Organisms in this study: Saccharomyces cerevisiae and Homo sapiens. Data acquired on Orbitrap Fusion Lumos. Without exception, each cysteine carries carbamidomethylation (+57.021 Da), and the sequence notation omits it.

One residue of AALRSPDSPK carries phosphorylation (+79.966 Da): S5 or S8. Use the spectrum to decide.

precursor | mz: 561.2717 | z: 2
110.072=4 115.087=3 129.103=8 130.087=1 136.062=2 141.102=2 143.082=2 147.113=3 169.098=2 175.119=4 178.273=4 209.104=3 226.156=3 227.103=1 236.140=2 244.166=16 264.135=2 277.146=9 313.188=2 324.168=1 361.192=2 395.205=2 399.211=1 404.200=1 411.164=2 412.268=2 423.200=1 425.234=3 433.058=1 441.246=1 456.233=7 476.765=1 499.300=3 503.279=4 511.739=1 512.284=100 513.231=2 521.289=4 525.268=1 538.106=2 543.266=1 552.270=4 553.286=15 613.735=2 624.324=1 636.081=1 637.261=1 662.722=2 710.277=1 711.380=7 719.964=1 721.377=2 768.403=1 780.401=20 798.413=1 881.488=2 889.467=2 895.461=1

Judged by y(3) at 411.164, b(5) at 499.300 and b(7) at 711.380, the fit is to S8 and not to S5. Position of the modification: S8. Written out: AALRSPDS(+79.97)PK.

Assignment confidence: near certain
Ion assignments: {"a(2)": 115.087, "y(1)-H2O": 129.103, "y(1)-NH3": 130.087, "b(2)": 143.082, "y(1)": 147.113, "y(2)-H2O": 226.156, "y(2)": 244.166, "y(3)-H3PO4": 313.188, "y(3)": 411.164, "b(4)": 412.268, "y(8)-H3PO4 2+": 441.246, "y(9)-H3PO4 2+": 476.765, "b(5)": 499.300, "precursor-H3PO4 2+": 512.284, "y(5)-H3PO4": 525.268, "precursor-H2O 2+": 552.270, "y(6)": 710.277, "b(7)": 711.380, "y(7)-H3PO4": 768.403, "b(8)-H3PO4": 780.401, "y(8)-H3PO4": 881.488}